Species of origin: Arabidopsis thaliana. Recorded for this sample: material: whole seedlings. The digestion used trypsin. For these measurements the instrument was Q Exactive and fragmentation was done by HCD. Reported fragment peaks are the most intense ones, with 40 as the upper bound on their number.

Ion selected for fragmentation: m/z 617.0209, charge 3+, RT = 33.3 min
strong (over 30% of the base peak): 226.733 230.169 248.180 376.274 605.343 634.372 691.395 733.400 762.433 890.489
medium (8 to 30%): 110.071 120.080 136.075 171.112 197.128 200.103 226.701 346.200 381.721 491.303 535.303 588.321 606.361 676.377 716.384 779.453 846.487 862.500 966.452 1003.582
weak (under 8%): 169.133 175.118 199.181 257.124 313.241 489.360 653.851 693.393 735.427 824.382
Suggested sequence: [+229.1629]-FTGVGAQILGANDK[+229.1629] - 0.99
Cleavages seen: 11 of 13
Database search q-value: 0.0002
Precursor neutral mass: 1848.041 Da
Explained peaks:
120.080,Imm-F
171.112,int(LG)
200.103,int(AQ)
230.169,whole tag
257.124,int(GAQ)
376.274,y_1
491.303,y_2
535.303,b_3
588.321,y_3-NH3
605.343,y_3
634.372,b_4
676.377,y_4
691.395,b_5
733.400,y_5
762.433,b_6
846.487,y_6
862.500,a_7
890.489,b_7
1003.582,b_8